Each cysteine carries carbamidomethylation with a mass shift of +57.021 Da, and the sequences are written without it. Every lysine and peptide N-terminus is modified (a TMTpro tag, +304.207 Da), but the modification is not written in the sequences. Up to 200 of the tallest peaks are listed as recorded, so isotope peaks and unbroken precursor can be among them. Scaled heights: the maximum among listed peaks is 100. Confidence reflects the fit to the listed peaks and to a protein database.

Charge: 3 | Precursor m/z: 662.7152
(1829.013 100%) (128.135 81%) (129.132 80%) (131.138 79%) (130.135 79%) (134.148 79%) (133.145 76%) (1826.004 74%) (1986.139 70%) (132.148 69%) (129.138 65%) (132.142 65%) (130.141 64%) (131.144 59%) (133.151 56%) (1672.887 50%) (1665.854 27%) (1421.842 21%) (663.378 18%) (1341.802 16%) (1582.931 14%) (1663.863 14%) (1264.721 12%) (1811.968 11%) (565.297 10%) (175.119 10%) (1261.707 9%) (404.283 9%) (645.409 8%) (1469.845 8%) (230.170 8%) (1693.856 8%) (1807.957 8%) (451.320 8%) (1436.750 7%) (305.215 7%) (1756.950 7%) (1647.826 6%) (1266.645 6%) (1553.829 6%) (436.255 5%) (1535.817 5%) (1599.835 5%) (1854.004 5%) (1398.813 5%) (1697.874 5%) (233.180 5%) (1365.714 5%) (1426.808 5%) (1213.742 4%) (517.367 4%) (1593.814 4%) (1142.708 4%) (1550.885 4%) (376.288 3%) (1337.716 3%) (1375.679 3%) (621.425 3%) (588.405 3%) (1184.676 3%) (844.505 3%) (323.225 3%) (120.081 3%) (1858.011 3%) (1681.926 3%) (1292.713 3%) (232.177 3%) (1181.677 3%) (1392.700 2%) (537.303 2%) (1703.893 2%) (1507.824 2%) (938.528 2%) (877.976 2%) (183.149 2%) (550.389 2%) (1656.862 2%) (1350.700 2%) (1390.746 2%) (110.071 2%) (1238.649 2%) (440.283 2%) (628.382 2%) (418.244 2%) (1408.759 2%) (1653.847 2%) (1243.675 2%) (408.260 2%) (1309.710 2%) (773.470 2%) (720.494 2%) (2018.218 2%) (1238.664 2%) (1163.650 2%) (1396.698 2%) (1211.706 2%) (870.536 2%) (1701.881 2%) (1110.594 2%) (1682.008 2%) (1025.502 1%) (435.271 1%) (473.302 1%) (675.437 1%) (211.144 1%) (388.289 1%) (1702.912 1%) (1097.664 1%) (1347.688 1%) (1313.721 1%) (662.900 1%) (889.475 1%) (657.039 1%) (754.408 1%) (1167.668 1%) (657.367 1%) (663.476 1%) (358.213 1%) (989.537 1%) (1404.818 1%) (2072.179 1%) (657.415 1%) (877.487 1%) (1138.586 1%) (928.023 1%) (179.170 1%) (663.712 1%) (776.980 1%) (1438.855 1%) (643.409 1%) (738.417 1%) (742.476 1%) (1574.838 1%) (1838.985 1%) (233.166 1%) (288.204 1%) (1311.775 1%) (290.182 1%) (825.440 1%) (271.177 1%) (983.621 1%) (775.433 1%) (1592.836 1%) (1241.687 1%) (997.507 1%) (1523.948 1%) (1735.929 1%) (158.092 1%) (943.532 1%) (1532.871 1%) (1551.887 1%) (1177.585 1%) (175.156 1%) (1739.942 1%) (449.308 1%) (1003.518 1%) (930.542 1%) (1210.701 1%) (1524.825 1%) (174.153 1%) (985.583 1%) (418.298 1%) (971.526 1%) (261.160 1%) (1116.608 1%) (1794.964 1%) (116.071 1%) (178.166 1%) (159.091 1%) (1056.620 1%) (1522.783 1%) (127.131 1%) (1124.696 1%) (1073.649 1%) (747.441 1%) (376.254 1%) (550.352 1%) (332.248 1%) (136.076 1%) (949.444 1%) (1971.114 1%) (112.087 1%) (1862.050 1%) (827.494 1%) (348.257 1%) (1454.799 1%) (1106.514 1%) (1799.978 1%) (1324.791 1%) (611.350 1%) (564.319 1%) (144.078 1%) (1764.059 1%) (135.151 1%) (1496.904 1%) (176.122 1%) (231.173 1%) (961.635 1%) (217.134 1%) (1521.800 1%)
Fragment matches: none made
Proposed peptide: no confident match
Measured neutral mass: 1985.124 Da

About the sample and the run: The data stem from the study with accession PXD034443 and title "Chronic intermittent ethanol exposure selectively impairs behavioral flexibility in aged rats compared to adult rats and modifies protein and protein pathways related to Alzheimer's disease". This sample is of Rattus norvegicus origin. Sample details: material: hippocampus; time: aged (70 weeks old at start); tmt mix: ethanol gavage and water gavage rats; fraction: 10. enzyme=trypsin. The instrument was Q Exactive HF.